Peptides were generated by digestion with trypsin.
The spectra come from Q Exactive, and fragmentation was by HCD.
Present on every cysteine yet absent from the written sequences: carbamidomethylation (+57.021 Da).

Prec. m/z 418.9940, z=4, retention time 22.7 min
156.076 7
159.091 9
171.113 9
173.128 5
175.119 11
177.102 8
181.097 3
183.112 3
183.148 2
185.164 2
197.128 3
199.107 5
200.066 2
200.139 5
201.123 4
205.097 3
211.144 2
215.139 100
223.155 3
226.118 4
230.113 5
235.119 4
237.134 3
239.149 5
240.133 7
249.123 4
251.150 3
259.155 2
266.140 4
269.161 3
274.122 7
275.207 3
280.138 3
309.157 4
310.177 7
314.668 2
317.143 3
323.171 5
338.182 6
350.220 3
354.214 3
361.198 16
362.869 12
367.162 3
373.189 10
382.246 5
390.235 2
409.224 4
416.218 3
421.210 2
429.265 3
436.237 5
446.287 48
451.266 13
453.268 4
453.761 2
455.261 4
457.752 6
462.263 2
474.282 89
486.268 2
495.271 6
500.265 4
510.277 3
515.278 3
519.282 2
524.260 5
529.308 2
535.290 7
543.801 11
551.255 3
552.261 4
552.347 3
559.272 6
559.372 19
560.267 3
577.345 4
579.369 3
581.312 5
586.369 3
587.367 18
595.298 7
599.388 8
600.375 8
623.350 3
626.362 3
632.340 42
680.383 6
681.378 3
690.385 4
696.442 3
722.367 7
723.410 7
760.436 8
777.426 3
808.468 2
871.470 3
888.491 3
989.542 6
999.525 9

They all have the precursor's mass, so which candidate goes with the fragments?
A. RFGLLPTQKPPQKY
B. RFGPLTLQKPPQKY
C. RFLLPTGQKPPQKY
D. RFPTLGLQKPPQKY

A
Counting the matched b and y ions gives 12 for A, 7 for B, 6 for C and 6 for D.

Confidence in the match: very high
Interpreted peaks: 310.18 is y2 | 323.17 is internal PPQ | 354.21 is internal QKP | 361.20 is b3 | 362.87 is y9^3 | 421.21 is y3-NH3 | 436.24 is y7-NH3^2 | 446.29 is a4 | 451.27 is internal QKPP | 455.26 is internal PTQK | 474.28 is b4 | 486.27 is y8-H2O^2 | 495.27 is y8^2 | 535.29 is y4 | 543.80 is y9^2 | 559.37 is a5 | 587.37 is b5 | 632.34 is y5 | 760.44 is y6 | 871.47 is y7-NH3 | 888.49 is y7 | 989.54 is y8